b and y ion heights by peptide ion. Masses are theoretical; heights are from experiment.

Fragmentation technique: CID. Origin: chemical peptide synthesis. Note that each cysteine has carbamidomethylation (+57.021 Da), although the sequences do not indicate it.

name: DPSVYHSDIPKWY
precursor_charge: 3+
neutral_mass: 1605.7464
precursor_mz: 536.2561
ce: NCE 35
ions:
  - mz: 182.081
    I: 1
    label: "y(1)"
  - mz: 213.087
    I: 16
    label: "b(2)"
  - mz: 297.158
    I: 12
    label: "y(4)(2+)"
  - mz: 300.119
    I: 7
    label: "b(3)"
  - mz: 350.158
    I: 4
    label: "b(6)(2+)"
  - mz: 353.700
    I: 2
    label: "y(5)(2+)"
  - mz: 368.160
    I: 6
    label: "y(2)"
  - mz: 393.674
    I: 4
    label: "b(7)(2+)"
  - mz: 399.187
    I: 4
    label: "b(4)"
  - mz: 411.213
    I: 2
    label: "y(6)(2+)"
  - mz: 451.188
    I: 7
    label: "b(8)(2+)"
  - mz: 454.729
    I: 7
    label: "y(7)(2+)"
  - mz: 496.255
    I: 4
    label: "y(3)"
  - mz: 507.730
    I: 33
    label: "b(9)(2+)"
  - mz: 523.259
    I: 4
    label: "y(8)(2+)"
  - mz: 556.256
    I: 2
    label: "b(10)(2+)"
  - mz: 562.251
    I: 2
    label: "b(5)"
  - mz: 593.308
    I: 32
    label: "y(4)"
  - mz: 604.790
    I: 38
    label: "y(9)(2+)"
  - mz: 620.304
    I: 3
    label: "b(11)(2+)"
  - mz: 654.325
    I: 22
    label: "y(10)(2+)"
  - mz: 697.841
    I: 100
    label: "y(11)(2+)"
  - mz: 699.310
    I: 29
    label: "b(6)"
  - mz: 706.392
    I: 8
    label: "y(5)"
  - mz: 713.344
    I: 4
    label: "b(12)(2+)"
  - mz: 746.367
    I: 10
    label: "y(12)(2+)"
  - mz: 821.419
    I: 2
    label: "y(6)"
  - mz: 901.369
    I: 6
    label: "b(8)"
  - mz: 908.451
    I: 5
    label: "y(7)"
  - mz: 1014.453
    I: 5
    label: "b(9)"

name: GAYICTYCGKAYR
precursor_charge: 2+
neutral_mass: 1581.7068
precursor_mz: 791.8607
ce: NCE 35
ions:
  - mz: 292.129
    I: 22
    label: "b(3)"
  - mz: 338.182
    I: 7
    label: "y(2)"
  - mz: 377.687
    I: 7
    label: "y(6)(2+)"
  - mz: 405.213
    I: 8
    label: "b(4)"
  - mz: 409.219
    I: 18
    label: "y(3)"
  - mz: 459.219
    I: 4
    label: "y(7)(2+)"
  - mz: 537.314
    I: 11
    label: "y(4)"
  - mz: 565.244
    I: 5
    label: "b(5)"
  - mz: 587.755
    I: 3
    label: "b(10)(2+)"
  - mz: 589.758
    I: 42
    label: "y(9)(2+)"
  - mz: 594.336
    I: 23
    label: "y(5)"
  - mz: 623.273
    I: 1
    label: "b(11)(2+)"
  - mz: 646.300
    I: 52
    label: "y(10)(2+)"
  - mz: 666.292
    I: 3
    label: "b(6)"
  - mz: 704.805
    I: 1
    label: "b(12)(2+)"
  - mz: 727.831
    I: 100
    label: "y(11)(2+)"
  - mz: 754.366
    I: 34
    label: "y(6)"
  - mz: 763.350
    I: 11
    label: "y(12)(2+)"
  - mz: 829.355
    I: 2
    label: "b(7)"
  - mz: 917.430
    I: 34
    label: "y(7)"
  - mz: 989.386
    I: 2
    label: "b(8)"
  - mz: 1018.477
    I: 56
    label: "y(8)"
  - mz: 1046.407
    I: 2
    label: "b(9)"
  - mz: 1174.502
    I: 6
    label: "b(10)"
  - mz: 1178.508
    I: 96
    label: "y(9)"
  - mz: 1245.539
    I: 10
    label: "b(11)"
  - mz: 1291.592
    I: 10
    label: "y(10)"
  - mz: 1408.602
    I: 7
    label: "b(12)"
  - mz: 1454.656
    I: 2
    label: "y(11)"

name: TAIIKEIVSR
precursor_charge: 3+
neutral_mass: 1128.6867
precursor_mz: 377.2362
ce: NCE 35
ions:
  - mz: 173.092
    I: 12
    label: "b(2)"
  - mz: 262.151
    I: 3
    label: "y(2)"
  - mz: 286.176
    I: 2
    label: "b(3)"
  - mz: 361.219
    I: 4
    label: "y(3)"
  - mz: 366.224
    I: 3
    label: "y(6)(2+)"
  - mz: 385.245
    I: 2
    label: "b(7)(2+)"
  - mz: 422.766
    I: 18
    label: "y(7)(2+)"
  - mz: 434.779
    I: 1
    label: "b(8)(2+)"
  - mz: 474.303
    I: 2
    label: "y(4)"
  - mz: 479.308
    I: 100
    label: "y(8)(2+)"
  - mz: 514.827
    I: 5
    label: "y(9)(2+)"
  - mz: 603.346
    I: 2
    label: "y(5)"

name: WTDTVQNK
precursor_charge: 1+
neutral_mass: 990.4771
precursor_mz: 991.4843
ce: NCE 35
ions:
  - mz: 288.134
    I: 2
    label: "b(2)"
  - mz: 389.214
    I: 41
    label: "y(3)"
  - mz: 403.161
    I: 11
    label: "b(3)"
  - mz: 488.283
    I: 29
    label: "y(4)"
  - mz: 504.209
    I: 13
    label: "b(4)"
  - mz: 589.330
    I: 100
    label: "y(5)"
  - mz: 603.277
    I: 33
    label: "b(5)"
  - mz: 704.357
    I: 60
    label: "y(6)"
  - mz: 731.336
    I: 30
    label: "b(6)"
  - mz: 805.405
    I: 15
    label: "y(7)"
  - mz: 845.379
    I: 26
    label: "b(7)"

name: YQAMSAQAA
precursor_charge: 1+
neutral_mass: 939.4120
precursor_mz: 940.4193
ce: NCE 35
ions:
  - mz: 292.129
    I: 2
    label: "b(2)"
  - mz: 363.166
    I: 7
    label: "b(3)"
  - mz: 447.220
    I: 3
    label: "y(5)"
  - mz: 494.207
    I: 5
    label: "b(4)"
  - mz: 578.260
    I: 7
    label: "y(6)"
  - mz: 581.239
    I: 6
    label: "b(5)"
  - mz: 649.297
    I: 17
    label: "y(7)"
  - mz: 652.276
    I: 28
    label: "b(6)"
  - mz: 777.356
    I: 1
    label: "y(8)"
  - mz: 780.334
    I: 55
    label: "b(7)"
  - mz: 851.372
    I: 100
    label: "b(8)"

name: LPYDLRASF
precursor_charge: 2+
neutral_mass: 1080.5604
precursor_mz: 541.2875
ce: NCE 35
ions:
  - mz: 166.086
    I: 2
    label: "y(1)"
  - mz: 211.144
    I: 4
    label: "b(2)"
  - mz: 240.632
    I: 1
    label: "y(4)(2+)"
  - mz: 253.118
    I: 1
    label: "y(2)"
  - mz: 374.207
    I: 2
    label: "b(3)"
  - mz: 415.232
    I: 1
    label: "b(7)(2+)"
  - mz: 436.219
    I: 8
    label: "y(7)(2+)"
  - mz: 458.748
    I: 10
    label: "b(8)(2+)"
  - mz: 480.257
    I: 3
    label: "y(4)"
  - mz: 484.745
    I: 100
    label: "y(8)(2+)"
  - mz: 489.234
    I: 5
    label: "b(4)"
  - mz: 593.341
    I: 10
    label: "y(5)"
  - mz: 708.367
    I: 11
    label: "y(6)"
  - mz: 758.420
    I: 1
    label: "b(6)"
  - mz: 829.457
    I: 2
    label: "b(7)"
  - mz: 871.431
    I: 23
    label: "y(7)"
  - mz: 916.489
    I: 3
    label: "b(8)"
  - mz: 968.484
    I: 6
    label: "y(8)"

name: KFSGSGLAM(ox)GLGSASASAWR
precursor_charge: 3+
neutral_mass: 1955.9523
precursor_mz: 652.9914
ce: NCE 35
ions:
  - mz: 276.171
    I: 2
    label: "b(2)"
  - mz: 282.642
    I: 1
    label: "b(6)(2+)"
  - mz: 295.656
    I: 1
    label: "y(5)(2+)"
  - mz: 339.184
    I: 1
    label: "b(7)(2+)"
  - mz: 361.198
    I: 16
    label: "y(2)"
  - mz: 374.703
    I: 2
    label: "b(8)(2+)"
  - mz: 418.206
    I: 2
    label: "y(8)(2+)"
  - mz: 420.224
    I: 2
    label: "b(4)"
  - mz: 432.235
    I: 28
    label: "y(3)"
  - mz: 446.717
    I: 7
    label: "y(9)(2+)"
  - mz: 448.221
    I: 9
    label: "b(9)(2+)"
  - mz: 476.731
    I: 6
    label: "b(10)(2+)"
  - mz: 503.259
    I: 6
    label: "y(10)(2+)"
  - mz: 507.256
    I: 5
    label: "b(5)"
  - mz: 519.267
    I: 68
    label: "y(4)"
  - mz: 531.770
    I: 5
    label: "y(11)(2+)"
  - mz: 533.273
    I: 33
    label: "b(11)(2+)"
  - mz: 561.784
    I: 9
    label: "b(12)(2+)"
  - mz: 564.278
    I: 3
    label: "b(6)"
  - mz: 590.305
    I: 30
    label: "y(5)"
  - mz: 605.300
    I: 23
    label: "b(13)(2+)"
  - mz: 640.819
    I: 100
    label: "b(14)(2+)"
  - mz: 677.362
    I: 70
    label: "b(7)"
  - mz: 684.335
    I: 16
    label: "b(15)(2+)"
  - mz: 697.348
    I: 2
    label: "y(14)(2+)"
  - mz: 719.853
    I: 34
    label: "b(16)(2+)"
  - mz: 725.859
    I: 2
    label: "y(15)(2+)"
  - mz: 748.374
    I: 19
    label: "y(7)"
  - mz: 763.369
    I: 20
    label: "b(17)(2+)"
  - mz: 769.375
    I: 2
    label: "y(16)(2+)"
  - mz: 797.886
    I: 4
    label: "y(17)(2+)"
  - mz: 798.888
    I: 22
    label: "b(18)(2+)"
  - mz: 835.406
    I: 15
    label: "y(8)"
  - mz: 841.402
    I: 55
    label: "y(18)(2+)"
  - mz: 891.928
    I: 8
    label: "b(19)(2+)"
  - mz: 892.427
    I: 43
    label: "y(9)"
  - mz: 895.434
    I: 11
    label: "b(9)"
  - mz: 914.936
    I: 5
    label: "y(19)(2+)"
  - mz: 952.456
    I: 5
    label: "b(10)"
  - mz: 1005.511
    I: 11
    label: "y(10)"
  - mz: 1062.533
    I: 2
    label: "y(11)"
  - mz: 1065.540
    I: 7
    label: "b(11)"
  - mz: 1122.561
    I: 2
    label: "b(12)"
  - mz: 1209.593
    I: 2
    label: "b(13)"

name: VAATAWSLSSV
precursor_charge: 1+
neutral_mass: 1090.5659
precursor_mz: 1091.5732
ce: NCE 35
ions:
  - mz: 343.198
    I: 1
    label: "b(4)"
  - mz: 405.234
    I: 1
    label: "y(4)"
  - mz: 414.235
    I: 3
    label: "b(5)"
  - mz: 492.266
    I: 4
    label: "y(5)"
  - mz: 600.314
    I: 45
    label: "b(6)"
  - mz: 678.346
    I: 100
    label: "y(6)"
  - mz: 687.346
    I: 19
    label: "b(7)"
  - mz: 749.383
    I: 28
    label: "y(7)"
  - mz: 800.430
    I: 96
    label: "b(8)"
  - mz: 850.430
    I: 23
    label: "y(8)"
  - mz: 887.462
    I: 41
    label: "b(9)"
  - mz: 921.468
    I: 28
    label: "y(9)"
  - mz: 974.494
    I: 56
    label: "b(10)"
  - mz: 992.505
    I: 6
    label: "y(10)"

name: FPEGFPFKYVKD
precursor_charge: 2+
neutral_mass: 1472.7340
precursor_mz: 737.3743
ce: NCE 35
ions:
  - mz: 245.128
    I: 11
    label: "b(2)"
  - mz: 262.140
    I: 24
    label: "y(2)"
  - mz: 361.208
    I: 10
    label: "y(3)"
  - mz: 374.171
    I: 12
    label: "b(3)"
  - mz: 431.193
    I: 13
    label: "b(4)"
  - mz: 448.747
    I: 2
    label: "y(7)(2+)"
  - mz: 522.282
    I: 3
    label: "y(8)(2+)"
  - mz: 524.271
    I: 12
    label: "y(4)"
  - mz: 550.792
    I: 38
    label: "y(9)(2+)"
  - mz: 557.274
    I: 2
    label: "b(9)(2+)"
  - mz: 578.261
    I: 26
    label: "b(5)"
  - mz: 606.808
    I: 16
    label: "b(10)(2+)"
  - mz: 615.314
    I: 13
    label: "y(10)(2+)"
  - mz: 652.366
    I: 8
    label: "y(5)"
  - mz: 663.840
    I: 52
    label: "y(11)(2+)"
  - mz: 670.856
    I: 97
    label: "b(11)(2+)"
  - mz: 675.314
    I: 6
    label: "b(6)"
  - mz: 799.435
    I: 3
    label: "y(6)"
  - mz: 822.382
    I: 5
    label: "b(7)"
  - mz: 896.488
    I: 73
    label: "y(7)"
  - mz: 950.477
    I: 17
    label: "b(8)"
  - mz: 1043.556
    I: 6
    label: "y(8)"
  - mz: 1100.578
    I: 24
    label: "y(9)"
  - mz: 1113.540
    I: 17
    label: "b(9)"
  - mz: 1212.609
    I: 100
    label: "b(10)"
  - mz: 1229.620
    I: 14
    label: "y(10)"

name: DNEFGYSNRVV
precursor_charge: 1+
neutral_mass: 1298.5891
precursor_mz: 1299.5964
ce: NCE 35
ions:
  - mz: 794.416
    I: 2
    label: "y(7)"
  - mz: 941.484
    I: 27
    label: "y(8)"
  - mz: 1070.526
    I: 3
    label: "y(9)"
  - mz: 1083.449
    I: 13
    label: "b(9)"
  - mz: 1182.517
    I: 6
    label: "b(10)"
  - mz: 1184.569
    I: 100
    label: "y(10)"

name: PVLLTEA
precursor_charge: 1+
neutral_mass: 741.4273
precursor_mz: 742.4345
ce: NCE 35
ions:
  - mz: 310.213
    I: 40
    label: "b(3)"
  - mz: 320.145
    I: 3
    label: "y(3)"
  - mz: 423.297
    I: 44
    label: "b(4)"
  - mz: 433.229
    I: 10
    label: "y(4)"
  - mz: 524.344
    I: 47
    label: "b(5)"
  - mz: 546.313
    I: 18
    label: "y(5)"
  - mz: 645.382
    I: 1
    label: "y(6)"
  - mz: 653.387
    I: 100
    label: "b(6)"

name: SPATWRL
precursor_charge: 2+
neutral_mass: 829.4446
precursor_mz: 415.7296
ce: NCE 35
ions:
  - mz: 132.102
    I: 5
    label: "y(1)"
  - mz: 185.092
    I: 37
    label: "b(2)"
  - mz: 256.129
    I: 29
    label: "b(3)"
  - mz: 288.203
    I: 12
    label: "y(2)"
  - mz: 323.687
    I: 10
    label: "y(5)(2+)"
  - mz: 350.182
    I: 51
    label: "b(6)(2+)"
  - mz: 357.177
    I: 21
    label: "b(4)"
  - mz: 372.214
    I: 100
    label: "y(6)(2+)"
  - mz: 474.282
    I: 60
    label: "y(3)"
  - mz: 543.256
    I: 1
    label: "b(5)"
  - mz: 575.330
    I: 70
    label: "y(4)"
  - mz: 646.367
    I: 85
    label: "y(5)"
  - mz: 699.357
    I: 8
    label: "b(6)"
  - mz: 743.420
    I: 3
    label: "y(6)"

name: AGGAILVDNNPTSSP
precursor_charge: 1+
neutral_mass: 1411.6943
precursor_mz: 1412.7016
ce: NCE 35
ions:
  - mz: 483.293
    I: 2
    label: "b(6)"
  - mz: 488.235
    I: 2
    label: "y(5)"
  - mz: 582.361
    I: 9
    label: "b(7)"
  - mz: 697.388
    I: 4
    label: "b(8)"
  - mz: 716.321
    I: 6
    label: "y(7)"
  - mz: 811.431
    I: 3
    label: "b(9)"
  - mz: 925.474
    I: 20
    label: "b(10)"
  - mz: 930.416
    I: 2
    label: "y(9)"
  - mz: 1043.500
    I: 2
    label: "y(10)"
  - mz: 1123.574
    I: 3
    label: "b(12)"
  - mz: 1156.584
    I: 2
    label: "y(11)"
  - mz: 1210.606
    I: 17
    label: "b(13)"
  - mz: 1227.622
    I: 2
    label: "y(12)"
  - mz: 1297.638
    I: 100
    label: "b(14)"

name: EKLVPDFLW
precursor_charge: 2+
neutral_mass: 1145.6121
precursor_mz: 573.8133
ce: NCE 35
ions:
  - mz: 205.097
    I: 6
    label: "y(1)"
  - mz: 258.145
    I: 4
    label: "b(2)"
  - mz: 318.181
    I: 3
    label: "y(2)"
  - mz: 371.229
    I: 2
    label: "b(3)"
  - mz: 465.250
    I: 1
    label: "y(3)"
  - mz: 470.297
    I: 50
    label: "b(4)"
  - mz: 471.768
    I: 11
    label: "b(8)(2+)"
  - mz: 677.329
    I: 100
    label: "y(5)"
  - mz: 682.377
    I: 1
    label: "b(6)"
  - mz: 776.398
    I: 3
    label: "y(6)"
  - mz: 829.445
    I: 4
    label: "b(7)"
  - mz: 889.482
    I: 2
    label: "y(7)"
  - mz: 942.529
    I: 20
    label: "b(8)"